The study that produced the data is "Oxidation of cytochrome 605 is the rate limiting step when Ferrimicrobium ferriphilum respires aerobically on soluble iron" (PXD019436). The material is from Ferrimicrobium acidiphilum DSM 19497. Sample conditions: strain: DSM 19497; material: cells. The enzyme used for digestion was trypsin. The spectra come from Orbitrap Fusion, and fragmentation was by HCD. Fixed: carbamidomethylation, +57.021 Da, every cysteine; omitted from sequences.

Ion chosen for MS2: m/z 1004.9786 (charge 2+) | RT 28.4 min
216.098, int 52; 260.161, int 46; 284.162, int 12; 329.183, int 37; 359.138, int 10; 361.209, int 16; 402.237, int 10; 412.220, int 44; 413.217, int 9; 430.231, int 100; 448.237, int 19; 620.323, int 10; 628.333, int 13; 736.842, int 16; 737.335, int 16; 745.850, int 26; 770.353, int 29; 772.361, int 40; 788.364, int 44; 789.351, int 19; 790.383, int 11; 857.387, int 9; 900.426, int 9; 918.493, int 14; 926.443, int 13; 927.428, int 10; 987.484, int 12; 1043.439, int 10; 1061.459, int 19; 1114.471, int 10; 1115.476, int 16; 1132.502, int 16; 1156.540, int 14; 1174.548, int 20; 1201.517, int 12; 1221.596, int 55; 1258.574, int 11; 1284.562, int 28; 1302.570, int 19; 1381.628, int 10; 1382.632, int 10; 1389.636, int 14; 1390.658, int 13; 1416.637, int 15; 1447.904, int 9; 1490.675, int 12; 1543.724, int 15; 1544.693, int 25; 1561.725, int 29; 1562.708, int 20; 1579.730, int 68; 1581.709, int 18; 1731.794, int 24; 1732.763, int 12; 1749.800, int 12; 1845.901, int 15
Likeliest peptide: SQLTPTCPTSTTNTASTLQ
Posterior probability: 99%
Competing matches: none
PTMs: only the fixed ones
Precursor error: +0.4 ppm
Cleavages seen: 11 of 18
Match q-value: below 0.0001
Protein: Protein translocase subunit SecD (secD, A0A0D8FXC6)
Position in protein: 131-149
Residues whose order the peaks leave open: S1-Q2, P5-T6, P8-T11, T12-N13, L18-Q19
Fragment assignments:
216.098, int 52 (b2); 260.161, int 46 (y2); 284.162, int 12 (?); 329.183, int 37 (b3); 359.138, int 10 (internal PTC); 361.209, int 16 (y3); 402.237, int 10 (a4); 412.220, int 44 (b4-H2O); 413.217, int 9 (?); 430.231, int 100 (b4); 448.237, int 19 (y4); 620.323, int 10 (y6); 628.333, int 13 (b6); 736.842, int 16 (?); 737.335, int 16 (?); 745.850, int 26 (?); 770.353, int 29 (b7-H2O); 772.361, int 40 (?); 788.364, int 44 (b7); 789.351, int 19 (?); 790.383, int 11 (?); 857.387, int 9 (?); 900.426, int 9 (?); 918.493, int 14 (?); 926.443, int 13 (?); 927.428, int 10 (?); 987.484, int 12 (?); 1043.439, int 10 (?); 1061.459, int 19 (?); 1114.471, int 10 (?); 1115.476, int 16 (?); 1132.502, int 16 (?); 1156.540, int 14 (b11-H2O); 1174.548, int 20 (b11); 1201.517, int 12 (?); 1221.596, int 55 (y12); 1258.574, int 11 (b12-NH3); 1284.562, int 28 (?); 1302.570, int 19 (?); 1381.628, int 10 (y13); 1382.632, int 10 (y13 13C); 1389.636, int 14 (b13); 1390.658, int 13 (?); 1416.637, int 15 (?); 1447.904, int 9 (?); 1490.675, int 12 (b14); 1543.724, int 15 (b15-H2O); 1544.693, int 25 (b15-NH3); 1561.725, int 29 (b15); 1562.708, int 20 (y15-NH3); 1579.730, int 68 (y15); 1581.709, int 18 (?); 1731.794, int 24 (b17-H2O); 1732.763, int 12 (b17-NH3); 1749.800, int 12 (b17); 1845.901, int 15 (?)